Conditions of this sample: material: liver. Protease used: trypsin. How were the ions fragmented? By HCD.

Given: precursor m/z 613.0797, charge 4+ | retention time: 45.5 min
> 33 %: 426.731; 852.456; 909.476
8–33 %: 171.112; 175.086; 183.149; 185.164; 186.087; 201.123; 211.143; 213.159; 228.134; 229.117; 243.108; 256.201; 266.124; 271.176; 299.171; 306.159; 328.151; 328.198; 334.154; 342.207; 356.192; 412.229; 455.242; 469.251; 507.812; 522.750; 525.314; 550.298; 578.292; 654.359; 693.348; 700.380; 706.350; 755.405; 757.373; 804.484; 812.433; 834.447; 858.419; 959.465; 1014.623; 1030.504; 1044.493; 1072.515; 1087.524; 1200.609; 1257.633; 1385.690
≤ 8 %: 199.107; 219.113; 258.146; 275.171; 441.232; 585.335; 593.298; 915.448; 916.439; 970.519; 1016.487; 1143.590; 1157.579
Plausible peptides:
#1 (+57.02)-AGGLATTGDKDILDIVPTEIHQK (prob. 70%)
Assignments: 275.171 y2; 412.229 y3; 525.314 y4; 654.359 y5; 755.405 y6; 852.456 y7; 426.731 y7^2; 186.087 b2; 243.108 b3; 356.192 b4; 1044.493 b11; 522.750 b11^2; 1157.579 b12; 1385.690 b14; 693.348 b14^2; 258.146 y2-NH3; 834.447 y7-H2O; 1143.590 b22-NH3^2; 328.198 a4; 228.134 internal GGL; 299.171 internal GGLA; 328.151 internal PTE; 441.232 internal PTEI; 578.292 internal PTEIH; 706.350 internal PTEIHQ